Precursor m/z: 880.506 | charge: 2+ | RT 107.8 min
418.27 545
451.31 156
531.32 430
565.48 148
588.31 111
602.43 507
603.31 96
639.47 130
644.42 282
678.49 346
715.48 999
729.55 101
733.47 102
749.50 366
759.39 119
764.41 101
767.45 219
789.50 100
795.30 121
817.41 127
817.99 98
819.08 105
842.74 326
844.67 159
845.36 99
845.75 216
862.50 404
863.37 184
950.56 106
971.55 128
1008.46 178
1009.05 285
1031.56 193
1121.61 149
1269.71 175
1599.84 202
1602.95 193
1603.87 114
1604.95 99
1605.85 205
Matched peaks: {"b6": 1031.56, "y12": 1269.71, "y9": 971.55, "b2-NH3": 588.31, "y7": 729.55, "b4": 789.50}
Candidate peptides:
* [TMTpro]-WNALLELLAAEGR - 90%
Mods: a TMTpro tag on the N-terminus
Chemical formula: C74[13C]7H131N19[15N]2O22
Calculated mass: 1758.9953 Da
Matched intensity: 9%
Source protein: Glycerol-3-phosphate regulon repressor (KY5_0985c, A0A291Q3A9)
Position in protein: 7-19
Neutral mass: 1758.997 Da
Residues the ladder does not order: N2-L4, L5-E6, L7-R13

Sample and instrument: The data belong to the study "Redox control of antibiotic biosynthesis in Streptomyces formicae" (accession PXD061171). The sample was taken from Streptomyces formicae. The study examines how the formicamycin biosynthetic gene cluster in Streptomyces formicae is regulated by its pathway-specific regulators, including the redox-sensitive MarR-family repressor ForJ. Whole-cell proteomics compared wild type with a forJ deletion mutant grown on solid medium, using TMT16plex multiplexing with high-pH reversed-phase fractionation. Recorded for this sample: material: whole-cell biomass; medium: SFM agar; time: 5 days growth. Enzymatic digestion was performed using trypsin. The measurements used Orbitrap Eclipse as the mass spectrometer and CID for fragmentation. Fragments were measured at unit resolution, so match them within 0.5 m/z.